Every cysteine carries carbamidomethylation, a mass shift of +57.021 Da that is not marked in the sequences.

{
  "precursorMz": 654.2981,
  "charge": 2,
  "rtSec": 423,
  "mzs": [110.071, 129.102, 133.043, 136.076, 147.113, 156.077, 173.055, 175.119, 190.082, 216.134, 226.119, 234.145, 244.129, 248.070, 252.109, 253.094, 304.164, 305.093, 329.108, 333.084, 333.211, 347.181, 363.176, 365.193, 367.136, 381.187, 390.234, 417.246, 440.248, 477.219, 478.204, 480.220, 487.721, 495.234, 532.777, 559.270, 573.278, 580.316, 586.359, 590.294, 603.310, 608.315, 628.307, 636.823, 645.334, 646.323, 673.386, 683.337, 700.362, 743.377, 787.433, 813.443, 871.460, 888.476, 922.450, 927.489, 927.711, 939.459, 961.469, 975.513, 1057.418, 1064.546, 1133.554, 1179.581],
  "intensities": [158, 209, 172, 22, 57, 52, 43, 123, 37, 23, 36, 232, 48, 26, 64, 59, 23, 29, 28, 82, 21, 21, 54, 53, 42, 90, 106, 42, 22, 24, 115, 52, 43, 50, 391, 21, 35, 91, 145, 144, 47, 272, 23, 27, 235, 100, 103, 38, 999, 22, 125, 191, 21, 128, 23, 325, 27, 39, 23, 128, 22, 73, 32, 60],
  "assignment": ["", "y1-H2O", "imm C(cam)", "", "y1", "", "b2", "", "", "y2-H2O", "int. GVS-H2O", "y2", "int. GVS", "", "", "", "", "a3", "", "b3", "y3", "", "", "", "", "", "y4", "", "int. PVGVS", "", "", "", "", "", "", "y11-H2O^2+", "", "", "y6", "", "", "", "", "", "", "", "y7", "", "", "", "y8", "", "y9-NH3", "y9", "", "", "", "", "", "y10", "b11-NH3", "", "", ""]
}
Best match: GDCSTNSPVGVSK, 0.99
PTMs: only the fixed ones | Chemical formula: C51H86N16O22S | Matched intensity: 29% | Bond coverage: 10 of 12 | Protein: Histone-lysine N-methyltransferase, H3 lysine-36 specific (NSD1, Q96L73) | Location: 942-954 | Observed mass: 1306.582 Da | Residues whose order the peaks leave open: G1-D2, P8-V9

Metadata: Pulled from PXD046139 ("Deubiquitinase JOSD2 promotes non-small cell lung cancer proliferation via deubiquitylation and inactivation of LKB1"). The sample was taken from Homo sapiens. Experimental condition: material: cell lysate affinity pull-down. The digest was prepared with trypsin. Instrument = Q Exactive Plus; fragmentation = HCD.